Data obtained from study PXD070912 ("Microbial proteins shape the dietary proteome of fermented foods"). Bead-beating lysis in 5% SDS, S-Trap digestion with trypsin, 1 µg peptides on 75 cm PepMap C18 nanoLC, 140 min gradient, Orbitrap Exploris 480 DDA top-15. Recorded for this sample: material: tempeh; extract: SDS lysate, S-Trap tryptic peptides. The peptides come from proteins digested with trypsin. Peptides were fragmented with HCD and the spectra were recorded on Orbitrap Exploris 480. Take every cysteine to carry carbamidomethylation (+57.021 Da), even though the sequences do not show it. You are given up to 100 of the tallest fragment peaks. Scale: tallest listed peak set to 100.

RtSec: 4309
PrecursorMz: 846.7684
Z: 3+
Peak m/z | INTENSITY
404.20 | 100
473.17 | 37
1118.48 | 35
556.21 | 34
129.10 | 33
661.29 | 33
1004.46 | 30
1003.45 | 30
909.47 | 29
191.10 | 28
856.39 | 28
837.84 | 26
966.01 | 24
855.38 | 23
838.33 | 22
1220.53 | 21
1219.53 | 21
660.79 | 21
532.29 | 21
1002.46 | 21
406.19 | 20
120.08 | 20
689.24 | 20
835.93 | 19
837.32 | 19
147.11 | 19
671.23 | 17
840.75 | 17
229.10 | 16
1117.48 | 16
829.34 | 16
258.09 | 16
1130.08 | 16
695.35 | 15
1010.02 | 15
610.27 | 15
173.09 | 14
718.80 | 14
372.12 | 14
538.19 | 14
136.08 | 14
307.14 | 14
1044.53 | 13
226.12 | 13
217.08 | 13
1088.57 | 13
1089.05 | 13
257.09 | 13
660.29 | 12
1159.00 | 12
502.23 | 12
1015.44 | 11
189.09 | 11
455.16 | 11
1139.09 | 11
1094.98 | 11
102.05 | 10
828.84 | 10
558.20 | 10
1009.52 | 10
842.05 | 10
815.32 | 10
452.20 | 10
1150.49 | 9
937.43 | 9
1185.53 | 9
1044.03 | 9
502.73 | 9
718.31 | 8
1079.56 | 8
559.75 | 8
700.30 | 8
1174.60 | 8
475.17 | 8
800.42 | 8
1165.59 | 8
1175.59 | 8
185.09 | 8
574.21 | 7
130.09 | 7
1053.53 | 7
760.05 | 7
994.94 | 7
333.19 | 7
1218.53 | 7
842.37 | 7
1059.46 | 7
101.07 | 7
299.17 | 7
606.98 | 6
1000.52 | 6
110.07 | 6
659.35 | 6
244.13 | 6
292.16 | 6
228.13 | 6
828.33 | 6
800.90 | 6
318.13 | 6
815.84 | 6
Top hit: LLGCHGPLANRQPGQAFLSSATATA
Match probability: 90%
PTMs: only the fixed ones; Chemical formula: C109H176N34O34S; Precursor mass error: +1.0 ppm; Bond coverage: 9 of 24; Measured neutral mass: 2537.283 Da; Residues whose order the peaks leave open: L1-Q12, P13-Q15, S20-A21, T24-A25
Explained peaks: 909.47 (b17²⁺) | 191.10 (y2) | 966.01 (b18²⁺) | 120.08 (immonium F) | 835.93 (b16²⁺) | 1130.08 (b22-H2O²⁺) | 1010.02 (b19²⁺ M+1) | 173.09 (y2-H2O) | 1044.53 (b20-NH3²⁺) | 1088.57 (b21²⁺) | 1139.09 (b22²⁺) | 1009.52 (b19²⁺) | 1044.03 (b20-H2O²⁺) | 1079.56 (b21-H2O²⁺) | 1174.60 (b23²⁺) | 800.42 (b15²⁺) | 1165.59 (b23-H2O²⁺) | 101.07 (immonium Q) | 1000.52 (b19-H2O²⁺) | 110.07 (immonium H) | 659.35 (b12²⁺) | 244.13 (y3-H2O)